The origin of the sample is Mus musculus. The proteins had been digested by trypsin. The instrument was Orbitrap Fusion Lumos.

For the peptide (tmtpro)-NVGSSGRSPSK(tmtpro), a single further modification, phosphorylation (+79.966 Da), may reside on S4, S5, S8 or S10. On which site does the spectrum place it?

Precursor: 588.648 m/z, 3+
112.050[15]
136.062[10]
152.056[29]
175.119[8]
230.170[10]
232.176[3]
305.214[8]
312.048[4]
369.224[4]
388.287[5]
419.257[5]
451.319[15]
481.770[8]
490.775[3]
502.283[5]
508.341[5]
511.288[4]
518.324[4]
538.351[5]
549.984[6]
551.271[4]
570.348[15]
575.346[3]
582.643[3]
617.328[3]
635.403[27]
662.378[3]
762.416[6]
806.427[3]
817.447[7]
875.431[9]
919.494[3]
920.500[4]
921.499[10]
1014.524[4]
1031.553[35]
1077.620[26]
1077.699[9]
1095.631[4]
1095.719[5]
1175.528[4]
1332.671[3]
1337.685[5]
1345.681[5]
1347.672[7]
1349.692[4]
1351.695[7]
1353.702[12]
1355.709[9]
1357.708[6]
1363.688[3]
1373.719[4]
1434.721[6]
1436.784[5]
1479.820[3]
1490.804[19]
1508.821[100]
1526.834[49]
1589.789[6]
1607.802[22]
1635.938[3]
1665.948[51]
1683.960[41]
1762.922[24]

Ion(s) y2 at 538.351 and y3 at 635.403: match for S8, no match for S10. b7^2 at 481.770 and b6 at 806.427 will fit S8 but will not fit S5. Supporting ion data: b7^2 at 481.770, b4 at 662.378 and b6 at 806.427. Fit: S8, not S4. The modification sits at S8, so the peptide is (tmtpro)-NVGSSGRS(ph)PSK(tmtpro).

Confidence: 0.98
Assignments:
cleaved tag	305.214
b1	419.257
y1	451.319
b7^2	481.770
b2	518.324
y2	538.351
b3	575.346
precursor-H2O^3	582.643
y3	635.403
b4	662.378
b6	806.427
b8-H3PO4	1031.553
y10	1345.681